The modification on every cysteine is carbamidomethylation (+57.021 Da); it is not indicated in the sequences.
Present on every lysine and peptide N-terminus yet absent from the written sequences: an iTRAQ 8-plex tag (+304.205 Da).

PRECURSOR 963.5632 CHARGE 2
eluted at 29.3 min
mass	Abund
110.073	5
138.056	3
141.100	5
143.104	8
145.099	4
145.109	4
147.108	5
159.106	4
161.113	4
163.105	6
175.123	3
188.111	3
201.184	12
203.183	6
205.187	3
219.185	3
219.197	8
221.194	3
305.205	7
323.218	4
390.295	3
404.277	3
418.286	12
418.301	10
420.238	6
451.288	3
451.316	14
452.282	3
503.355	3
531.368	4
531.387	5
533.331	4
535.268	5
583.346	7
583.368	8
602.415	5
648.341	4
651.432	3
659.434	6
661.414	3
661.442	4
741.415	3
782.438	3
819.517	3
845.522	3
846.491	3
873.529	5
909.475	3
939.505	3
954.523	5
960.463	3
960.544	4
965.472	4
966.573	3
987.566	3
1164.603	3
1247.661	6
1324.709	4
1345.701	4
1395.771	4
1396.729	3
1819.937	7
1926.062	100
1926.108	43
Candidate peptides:
#1 IIAGADDFGTPLK (99%)
Modifications: only the fixed ones | Formula: C74[13C]14H144N20[15N]2O25 | Calculated monoisotopic mass: 1925.1083 Da | Precursor error: +1.8 ppm | Share of listed intensity explained: 26% | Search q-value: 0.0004 | Precursor neutral mass: 1925.112 Da | Order not fixed by the main ion series: A5-D7, P11-L12
Fragment ions: 390.30 a1; 418.30 b1; 451.32 y1; 531.39 b2; 602.42 b3; 659.43 b4; 661.44 y3; 819.52 y5; 960.54 b7; 966.57 y6; 1164.60 b9; 1247.66 b10-H2O; 1324.71 y10; 1926.11 prec

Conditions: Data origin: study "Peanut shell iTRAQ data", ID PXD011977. The biological source of the sample is Arachis hypogaea. Recorded for this sample: run type: fraction series; material: shell; extract: high-pH reversed-phase peptide fraction; itraq channels: mixed treatment conditions. Proteolysis was carried out with trypsin. Measurements were performed with TripleTOF 5600 as the instrument.